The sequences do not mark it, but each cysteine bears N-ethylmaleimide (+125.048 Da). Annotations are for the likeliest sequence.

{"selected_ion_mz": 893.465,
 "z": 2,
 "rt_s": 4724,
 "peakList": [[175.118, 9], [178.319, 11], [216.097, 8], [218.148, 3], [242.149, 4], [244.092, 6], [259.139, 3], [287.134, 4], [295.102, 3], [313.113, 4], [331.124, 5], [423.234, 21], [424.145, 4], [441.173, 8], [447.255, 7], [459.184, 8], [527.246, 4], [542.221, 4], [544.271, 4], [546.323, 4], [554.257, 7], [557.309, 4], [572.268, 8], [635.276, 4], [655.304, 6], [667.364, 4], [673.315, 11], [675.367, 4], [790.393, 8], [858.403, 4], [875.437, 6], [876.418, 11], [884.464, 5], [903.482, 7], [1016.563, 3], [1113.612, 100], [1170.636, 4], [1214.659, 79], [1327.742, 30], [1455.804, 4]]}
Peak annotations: 218.148 -> y2 +AK | 447.255 -> y5 +SAA | 546.323 -> y6 +V | 675.367 -> y7 +E | 790.393 -> y8 +D | 903.482 -> y9 +L | 1016.563 -> y10 +L | 1113.612 -> y11 +P | 557.309 -> y11++ | 1214.659 -> y12 +T | 1327.742 -> y13 +I | 1455.804 -> y14 +Q | 244.092 -> b3 +GDA | 331.124 -> b4 +S | 459.184 -> b5 +Q | 572.268 -> b6 +I | 673.315 -> b7 +T | 313.113 -> b4-H2O | 441.173 -> b5-H2O | 554.257 -> b6-H2O | 655.304 -> b7-H2O | 216.097 -> a3 | 544.271 -> a6 | 884.464 -> precursor-H2O++ | 242.149 -> internal QI | 287.134 -> internal ASQ | 667.364 -> internal PLLDEV
Match: GDASQITPLLDEVSAAAK
Reliability: high
Competing matches: none in contention
Chemical formula: C76H128N20O29
Matched intensity: 79%
Backbone bonds with an ion: 12 of 17
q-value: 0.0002

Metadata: The study covers Yarrowia lipolytica and Rhodotorula toruloides. Sample conditions: strain: IFO0880; material: cells; method: label-free data-dependent acquisition, Orbitrap Fusion Lumos. Enzymatic digestion was performed using trypsin. How were the ions fragmented? By HCD.